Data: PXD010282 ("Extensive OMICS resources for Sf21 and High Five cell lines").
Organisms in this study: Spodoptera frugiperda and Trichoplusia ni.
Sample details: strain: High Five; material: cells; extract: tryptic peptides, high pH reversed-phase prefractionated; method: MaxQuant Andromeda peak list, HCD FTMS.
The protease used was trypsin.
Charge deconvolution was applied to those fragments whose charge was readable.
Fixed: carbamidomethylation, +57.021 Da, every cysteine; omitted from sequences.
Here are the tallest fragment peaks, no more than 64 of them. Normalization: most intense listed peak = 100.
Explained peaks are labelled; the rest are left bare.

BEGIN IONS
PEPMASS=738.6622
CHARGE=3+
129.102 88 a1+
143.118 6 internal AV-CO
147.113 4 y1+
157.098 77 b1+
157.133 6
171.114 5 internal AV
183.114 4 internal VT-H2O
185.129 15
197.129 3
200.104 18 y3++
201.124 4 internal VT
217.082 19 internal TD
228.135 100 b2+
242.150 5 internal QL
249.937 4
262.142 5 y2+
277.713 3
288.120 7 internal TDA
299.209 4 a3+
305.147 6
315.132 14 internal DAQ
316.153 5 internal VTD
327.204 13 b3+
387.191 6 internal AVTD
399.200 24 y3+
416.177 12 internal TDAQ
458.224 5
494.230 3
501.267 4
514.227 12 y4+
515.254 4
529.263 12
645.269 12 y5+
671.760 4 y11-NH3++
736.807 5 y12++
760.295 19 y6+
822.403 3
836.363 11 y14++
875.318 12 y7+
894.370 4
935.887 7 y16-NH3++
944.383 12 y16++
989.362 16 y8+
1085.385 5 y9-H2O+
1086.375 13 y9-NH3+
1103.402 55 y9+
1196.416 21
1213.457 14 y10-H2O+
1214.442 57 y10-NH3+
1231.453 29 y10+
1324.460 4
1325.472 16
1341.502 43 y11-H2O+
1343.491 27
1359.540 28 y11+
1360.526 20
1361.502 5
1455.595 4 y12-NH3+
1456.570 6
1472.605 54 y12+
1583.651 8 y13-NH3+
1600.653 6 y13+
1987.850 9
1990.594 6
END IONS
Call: (+43.01)-IAVTDAQLQQNNDDMDHDK
Chance of being right: 90%
Other candidates: none
Modified residues: carbamylation on the N-terminus
Elemental formula: C88H140N28O37S
Error: -0.3 ppm
Matched intensity: 82%
Bond coverage: 17 of 18
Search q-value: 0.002
Organism: Trichoplusia ni
Neutral mass: 2212.965 Da